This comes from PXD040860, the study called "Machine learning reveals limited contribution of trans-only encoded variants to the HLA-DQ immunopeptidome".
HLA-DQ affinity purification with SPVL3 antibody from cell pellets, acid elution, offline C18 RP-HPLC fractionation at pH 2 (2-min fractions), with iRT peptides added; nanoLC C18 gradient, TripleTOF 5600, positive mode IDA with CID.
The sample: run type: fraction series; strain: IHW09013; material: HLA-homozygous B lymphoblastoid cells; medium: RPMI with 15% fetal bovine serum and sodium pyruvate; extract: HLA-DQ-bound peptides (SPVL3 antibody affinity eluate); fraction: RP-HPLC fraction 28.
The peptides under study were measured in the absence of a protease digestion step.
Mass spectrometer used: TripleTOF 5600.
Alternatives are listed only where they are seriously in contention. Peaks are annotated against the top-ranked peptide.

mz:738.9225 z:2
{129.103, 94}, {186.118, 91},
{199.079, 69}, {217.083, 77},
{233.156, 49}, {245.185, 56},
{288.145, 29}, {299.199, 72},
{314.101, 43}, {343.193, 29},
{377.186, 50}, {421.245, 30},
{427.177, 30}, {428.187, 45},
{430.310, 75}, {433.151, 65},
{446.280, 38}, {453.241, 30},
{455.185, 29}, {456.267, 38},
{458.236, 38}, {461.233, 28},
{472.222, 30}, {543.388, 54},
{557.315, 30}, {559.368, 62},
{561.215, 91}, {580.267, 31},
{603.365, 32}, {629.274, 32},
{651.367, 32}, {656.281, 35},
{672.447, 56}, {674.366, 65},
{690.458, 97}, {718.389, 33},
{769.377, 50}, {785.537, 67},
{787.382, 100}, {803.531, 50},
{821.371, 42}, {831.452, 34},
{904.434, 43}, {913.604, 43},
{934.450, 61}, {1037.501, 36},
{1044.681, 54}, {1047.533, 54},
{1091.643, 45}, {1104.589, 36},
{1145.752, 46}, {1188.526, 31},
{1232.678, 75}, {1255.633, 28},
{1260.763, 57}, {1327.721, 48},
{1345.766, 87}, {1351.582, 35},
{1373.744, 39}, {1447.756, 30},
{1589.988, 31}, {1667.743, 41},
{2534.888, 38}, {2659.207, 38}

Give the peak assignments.
y(2) at 245.19, y(4) at 430.31, y(5) at 543.39, y(6) at 690.46, y(7) at 803.53, y(10) at 1044.68, y(11) at 1145.75, y(12) at 1260.76, b(2) at 217.08, b(4) at 433.15, b(6) at 561.22, b(8) at 787.38, b(9) at 934.45, b(10) at 1047.53, b(11) at 1104.59, b(12) at 1232.68, b(13) at 1345.77, b(2)-H2O at 199.08, b(3)-H2O at 314.10, b(7)-H2O at 656.28, b(8)-H2O at 769.38, b(13)-H2O at 1327.72, int TGAL at 343.19, int FIGK at 446.28

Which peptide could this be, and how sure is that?
1) DTDTGALLFIGKIL (confidence 99%)

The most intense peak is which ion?
m/z 787.382 corresponds to b(8), i.e. the first 8 residues (DTDTGALL), charge 1+.

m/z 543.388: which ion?
m/z 543.388 is labelled y(5), which refers to the last 5 residues (IGKIL), charge 1+.